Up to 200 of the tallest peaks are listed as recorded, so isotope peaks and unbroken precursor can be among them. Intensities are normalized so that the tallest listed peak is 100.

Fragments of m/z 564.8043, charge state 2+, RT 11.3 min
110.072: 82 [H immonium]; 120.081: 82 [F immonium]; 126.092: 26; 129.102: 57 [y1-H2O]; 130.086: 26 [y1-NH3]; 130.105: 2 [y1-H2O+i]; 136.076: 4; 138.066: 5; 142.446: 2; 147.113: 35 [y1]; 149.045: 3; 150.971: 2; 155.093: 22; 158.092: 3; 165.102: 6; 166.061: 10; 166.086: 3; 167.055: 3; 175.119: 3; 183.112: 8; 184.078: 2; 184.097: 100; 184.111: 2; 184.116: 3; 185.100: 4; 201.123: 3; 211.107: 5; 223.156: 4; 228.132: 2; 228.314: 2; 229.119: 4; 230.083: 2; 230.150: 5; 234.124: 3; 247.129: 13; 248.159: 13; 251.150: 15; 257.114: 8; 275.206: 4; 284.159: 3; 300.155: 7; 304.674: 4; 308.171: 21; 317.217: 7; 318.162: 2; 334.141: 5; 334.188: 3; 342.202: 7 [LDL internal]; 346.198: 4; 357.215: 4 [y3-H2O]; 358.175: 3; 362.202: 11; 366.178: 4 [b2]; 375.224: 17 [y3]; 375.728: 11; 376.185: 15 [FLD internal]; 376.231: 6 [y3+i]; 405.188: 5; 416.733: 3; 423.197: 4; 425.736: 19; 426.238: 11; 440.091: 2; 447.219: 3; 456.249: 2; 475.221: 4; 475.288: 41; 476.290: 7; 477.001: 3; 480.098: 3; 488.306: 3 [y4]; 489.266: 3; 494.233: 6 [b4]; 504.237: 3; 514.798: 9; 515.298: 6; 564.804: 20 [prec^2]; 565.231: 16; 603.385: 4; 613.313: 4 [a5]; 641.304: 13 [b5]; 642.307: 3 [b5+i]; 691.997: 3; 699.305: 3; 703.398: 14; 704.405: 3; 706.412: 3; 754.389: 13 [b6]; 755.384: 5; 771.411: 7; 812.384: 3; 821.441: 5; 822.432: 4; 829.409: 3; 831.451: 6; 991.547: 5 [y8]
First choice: HK(+100.02)AGFLDLK 65% / HK(+100.02)GAFLDLK 30%
These differ by one swap of neighbours.
Precursor neutral mass: 1127.594 Da

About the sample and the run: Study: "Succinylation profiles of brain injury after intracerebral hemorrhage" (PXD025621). The sample analysed here came from Mus musculus. The sample: strain: C57BL/6; material: brain tissue; treatment: sham (saline injection); time: 3 days after surgery; extract: succinyllysine-enriched peptides. Digestion of the proteins employed trypsin. Instrument: Q Exactive HF (fragmentation by HCD).